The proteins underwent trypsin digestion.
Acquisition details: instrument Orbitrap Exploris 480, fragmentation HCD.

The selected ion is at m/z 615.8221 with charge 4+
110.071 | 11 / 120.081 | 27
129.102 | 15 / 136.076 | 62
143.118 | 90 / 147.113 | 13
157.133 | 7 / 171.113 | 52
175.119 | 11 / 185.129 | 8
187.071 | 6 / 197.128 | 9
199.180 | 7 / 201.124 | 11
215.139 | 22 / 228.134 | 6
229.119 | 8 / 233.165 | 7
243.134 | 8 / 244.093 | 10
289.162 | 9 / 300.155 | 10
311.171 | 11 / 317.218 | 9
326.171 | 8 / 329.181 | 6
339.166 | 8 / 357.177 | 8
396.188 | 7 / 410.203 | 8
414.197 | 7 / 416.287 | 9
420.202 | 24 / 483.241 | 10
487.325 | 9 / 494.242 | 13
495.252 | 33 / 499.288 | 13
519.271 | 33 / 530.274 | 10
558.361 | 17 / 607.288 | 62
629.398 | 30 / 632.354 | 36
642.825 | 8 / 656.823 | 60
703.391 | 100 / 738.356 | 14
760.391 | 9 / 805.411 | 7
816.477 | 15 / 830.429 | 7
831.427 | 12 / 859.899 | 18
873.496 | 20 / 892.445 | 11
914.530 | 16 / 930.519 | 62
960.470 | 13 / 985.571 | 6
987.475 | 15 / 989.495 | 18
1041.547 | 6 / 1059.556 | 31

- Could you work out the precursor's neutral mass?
  The calculation (m/z − 1.00728) × 4 returns 2459.259 Da.

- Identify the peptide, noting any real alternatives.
  HANHREEIPEVYAGDIAAAVGLK
Estimated confidence: 99%
Other candidates: -

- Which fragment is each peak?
  b10 2+ 607.29; Y immonium 136.08; b11 2+ 656.82; y7 629.40; b15 2+ 859.90; y6 558.36; y10 914.53; y1-H2O 129.10; b8 987.48; b12 2+ 738.36; y1 147.11; b8 2+ 494.24; H immonium 110.07; int DIA 300.16; int AGD 244.09; y3 317.22; y4 416.29; y5 487.33; int AGDI 357.18; int PEV 326.17; y11 985.57; int AVG 228.13

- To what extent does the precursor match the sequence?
  The calculated value is m/z 615.8212, and the resulting error is +1.5 ppm.

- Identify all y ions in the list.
  y1, y3, y4, y5, y6, y7, y10 and y11.

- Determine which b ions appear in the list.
  b8, b10, b11, b12 and b15.

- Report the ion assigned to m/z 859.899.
  The peak at m/z 859.899 is assigned to b15 2+, which represents the first 15 residues (HANHREEIPEVYAGD), charge 2+.